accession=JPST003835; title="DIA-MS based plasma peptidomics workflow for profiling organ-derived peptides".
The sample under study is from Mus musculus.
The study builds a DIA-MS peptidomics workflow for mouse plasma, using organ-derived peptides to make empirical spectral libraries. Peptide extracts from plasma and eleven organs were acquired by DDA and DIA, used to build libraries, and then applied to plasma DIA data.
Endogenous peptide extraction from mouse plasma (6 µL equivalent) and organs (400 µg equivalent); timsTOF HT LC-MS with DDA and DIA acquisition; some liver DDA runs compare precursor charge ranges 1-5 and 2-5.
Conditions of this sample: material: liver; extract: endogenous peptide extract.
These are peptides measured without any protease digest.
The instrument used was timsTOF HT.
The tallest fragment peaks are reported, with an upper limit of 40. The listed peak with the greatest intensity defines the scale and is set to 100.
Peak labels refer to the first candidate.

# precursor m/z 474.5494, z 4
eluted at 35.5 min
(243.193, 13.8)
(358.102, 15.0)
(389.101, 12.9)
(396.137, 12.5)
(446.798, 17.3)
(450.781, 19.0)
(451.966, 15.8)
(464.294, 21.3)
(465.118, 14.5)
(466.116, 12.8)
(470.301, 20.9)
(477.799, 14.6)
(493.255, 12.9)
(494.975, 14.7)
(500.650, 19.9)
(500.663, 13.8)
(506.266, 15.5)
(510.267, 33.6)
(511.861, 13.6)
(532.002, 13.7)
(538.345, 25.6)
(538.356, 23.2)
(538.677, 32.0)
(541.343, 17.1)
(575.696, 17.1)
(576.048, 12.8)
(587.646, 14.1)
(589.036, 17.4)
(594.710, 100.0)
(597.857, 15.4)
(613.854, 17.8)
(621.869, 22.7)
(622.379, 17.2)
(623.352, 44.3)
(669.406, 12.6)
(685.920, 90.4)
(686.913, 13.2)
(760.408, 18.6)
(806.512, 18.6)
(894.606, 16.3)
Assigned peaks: 510.267 = y4 | 623.352 = y5 | 760.408 = y6 | 621.869 = y10²⁺ | 685.920 = y11²⁺ | 806.512 = y13²⁺ | 575.696 = y14³⁺ | 594.710 = y15³⁺
Rank 1: (ac)-AGIIKKQILKHLSRFT
Match probability: 99%
Elemental formula: C88H151N25O21
Precursor error: +8.9 ppm
Share of listed intensity explained: 39%
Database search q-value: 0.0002